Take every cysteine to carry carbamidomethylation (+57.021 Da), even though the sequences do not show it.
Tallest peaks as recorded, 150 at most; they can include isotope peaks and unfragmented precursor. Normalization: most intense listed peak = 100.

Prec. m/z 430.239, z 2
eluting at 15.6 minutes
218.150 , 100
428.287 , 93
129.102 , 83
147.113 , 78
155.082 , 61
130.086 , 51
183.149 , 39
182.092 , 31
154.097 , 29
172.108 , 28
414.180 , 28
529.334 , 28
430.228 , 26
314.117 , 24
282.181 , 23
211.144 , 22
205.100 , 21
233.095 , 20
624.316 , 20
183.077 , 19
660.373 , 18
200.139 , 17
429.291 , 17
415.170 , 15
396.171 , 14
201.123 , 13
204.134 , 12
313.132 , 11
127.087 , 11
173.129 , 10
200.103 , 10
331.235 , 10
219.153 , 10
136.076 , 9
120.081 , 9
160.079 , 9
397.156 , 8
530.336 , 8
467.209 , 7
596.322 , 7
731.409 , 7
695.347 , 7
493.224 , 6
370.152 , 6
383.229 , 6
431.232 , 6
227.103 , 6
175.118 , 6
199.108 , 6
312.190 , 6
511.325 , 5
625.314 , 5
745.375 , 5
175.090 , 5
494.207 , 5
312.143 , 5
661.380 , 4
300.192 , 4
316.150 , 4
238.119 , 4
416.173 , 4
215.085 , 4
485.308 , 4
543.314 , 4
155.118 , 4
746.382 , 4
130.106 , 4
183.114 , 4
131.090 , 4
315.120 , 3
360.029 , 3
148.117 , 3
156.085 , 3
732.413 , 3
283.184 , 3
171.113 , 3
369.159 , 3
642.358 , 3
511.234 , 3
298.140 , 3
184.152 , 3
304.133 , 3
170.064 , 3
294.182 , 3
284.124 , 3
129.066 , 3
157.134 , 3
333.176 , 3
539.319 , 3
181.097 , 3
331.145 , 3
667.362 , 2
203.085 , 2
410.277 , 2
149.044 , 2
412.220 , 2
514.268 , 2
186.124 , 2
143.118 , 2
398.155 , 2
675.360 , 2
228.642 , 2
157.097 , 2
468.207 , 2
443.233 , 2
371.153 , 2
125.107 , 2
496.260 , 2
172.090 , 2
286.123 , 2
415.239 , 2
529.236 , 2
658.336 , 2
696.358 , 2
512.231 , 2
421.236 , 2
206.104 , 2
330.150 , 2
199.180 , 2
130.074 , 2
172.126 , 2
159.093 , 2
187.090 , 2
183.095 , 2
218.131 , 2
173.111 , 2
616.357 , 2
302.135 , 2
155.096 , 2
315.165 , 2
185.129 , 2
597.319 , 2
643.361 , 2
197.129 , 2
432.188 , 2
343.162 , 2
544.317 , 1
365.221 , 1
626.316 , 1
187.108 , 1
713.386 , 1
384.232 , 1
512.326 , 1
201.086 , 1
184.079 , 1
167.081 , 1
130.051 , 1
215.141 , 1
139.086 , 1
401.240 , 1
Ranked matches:
1. QAMTPIAK (99%)
PTMs: none
Elemental formula: C37H66N10O11S
Share of listed intensity explained: 71%
Backbone bonds with an ion: 7 of 7
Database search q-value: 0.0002
Neutral mass: 858.463 Da
Order taken from the database: none
Peaks accounted for:
m/z 218.150: y2
m/z 428.287: y4
m/z 129.102: y1-H2O
m/z 147.113: y1
m/z 130.086: y1-NH3
m/z 183.149: PI-CO internal
m/z 182.092: b2-H2O
m/z 172.108: a2
m/z 414.180: b4-H2O
m/z 529.334: y5
m/z 314.117: b3-NH3
m/z 282.181: PIA internal
m/z 211.144: PI internal
m/z 205.100: MT-CO internal
m/z 233.095: MT internal
m/z 624.316: b6-H2O
m/z 183.077: b2-NH3
m/z 660.373: y6
m/z 200.139: y2-H2O
m/z 429.291: y4 iso1
m/z 415.170: b4-NH3
m/z 201.123: y2-NH3
m/z 313.132: b3-H2O
m/z 200.103: b2
m/z 331.235: y3
m/z 219.153: y2 iso1
m/z 530.336: y5 iso1
m/z 731.409: y7
m/z 695.347: b7-H2O
m/z 383.229: TPIA internal
m/z 199.108: TP internal
m/z 312.190: TPI internal
m/z 511.325: y5-H2O
m/z 625.314: b6-H2O iso1
m/z 175.090: AM-CO internal
m/z 661.380: y6 iso1
m/z 416.173: b4-NH3 iso1
m/z 215.085: MT-H2O internal
m/z 131.090: y1-NH3 iso1
m/z 315.120: b3-NH3 iso1
m/z 148.117: y1 iso1
m/z 732.413: y7 iso1
m/z 283.184: PIA internal iso1
m/z 171.113: TP-CO internal
m/z 642.358: y6-H2O
m/z 511.234: b5-H2O
m/z 184.152: PI-CO internal iso1
m/z 304.133: AMT internal
m/z 294.182: TPI-H2O internal
m/z 157.134: IA-CO internal
m/z 181.097: TP-H2O internal
m/z 331.145: b3
m/z 203.085: AM internal
m/z 410.277: y4-H2O
m/z 443.233: MTPI internal
m/z 286.123: AMT-H2O internal
m/z 421.236: precursor-H2O++
m/z 206.104: MT-CO internal iso1
m/z 330.150: MTP internal
m/z 183.095: b2-H2O iso1
m/z 173.111: a2 iso1
m/z 185.129: IA internal
m/z 643.361: y6-H2O iso1
m/z 432.188: b4
m/z 626.316: b6-H2O iso2
m/z 384.232: TPIA internal iso1
m/z 512.326: y5-H2O iso1

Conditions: Peptides were produced with trypsin as the protease. Spectra from Q Exactive HF, fragmentation method HCD.